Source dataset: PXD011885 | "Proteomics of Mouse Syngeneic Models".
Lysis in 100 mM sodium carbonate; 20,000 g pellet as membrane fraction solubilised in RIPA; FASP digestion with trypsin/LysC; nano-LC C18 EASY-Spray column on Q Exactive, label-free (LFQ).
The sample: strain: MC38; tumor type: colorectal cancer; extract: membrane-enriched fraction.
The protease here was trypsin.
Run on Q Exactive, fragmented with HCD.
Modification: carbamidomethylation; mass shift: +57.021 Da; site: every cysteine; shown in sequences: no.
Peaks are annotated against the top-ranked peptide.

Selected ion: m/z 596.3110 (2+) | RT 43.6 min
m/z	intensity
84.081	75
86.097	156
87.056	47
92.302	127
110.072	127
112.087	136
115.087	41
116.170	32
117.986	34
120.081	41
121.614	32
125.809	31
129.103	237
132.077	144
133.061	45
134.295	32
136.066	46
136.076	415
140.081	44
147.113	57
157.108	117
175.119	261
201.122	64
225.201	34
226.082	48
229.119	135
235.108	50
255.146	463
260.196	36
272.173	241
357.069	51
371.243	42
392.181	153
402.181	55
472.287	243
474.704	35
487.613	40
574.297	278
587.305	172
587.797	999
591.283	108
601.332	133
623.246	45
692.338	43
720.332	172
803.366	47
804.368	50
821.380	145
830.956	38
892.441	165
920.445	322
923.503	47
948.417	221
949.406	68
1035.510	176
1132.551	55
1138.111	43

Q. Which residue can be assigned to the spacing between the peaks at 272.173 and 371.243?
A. It works out to 99.070, which fits valine (V) (residue mass 99.068).

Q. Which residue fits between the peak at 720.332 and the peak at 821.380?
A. The gap is 101.048, which matches threonine (T), residue mass 101.048.

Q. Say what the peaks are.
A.
mz,ion
112.09,Imm-R-NH3
120.08,Imm-F
157.11,y(1)-H2O
175.12,y(1)
201.12,internal TV
255.15,y(2)-NH3
272.17,y(2)
371.24,y(3)
472.29,y(4)
587.31,p-H2O 2+
587.80,p-NH3 2+
591.28,b(5)
601.33,y(5)
692.34,a(6)
720.33,b(6)
803.37,b(7)-H2O
821.38,b(7)
920.45,b(8)
1035.51,y(9)

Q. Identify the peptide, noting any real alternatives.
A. {"RGTFEETVPR": "99%"}

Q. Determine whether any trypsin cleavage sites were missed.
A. 1 (after R1).

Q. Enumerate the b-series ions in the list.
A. b5, b6, b7 and b8.

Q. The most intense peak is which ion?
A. What appears at m/z 587.797 is p-NH3 2+, namely the whole peptide after loss of ammonia.

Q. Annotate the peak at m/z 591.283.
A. The m/z 591.283 peak is b(5), meaning the first 5 residues (RGTFE), charge 1+.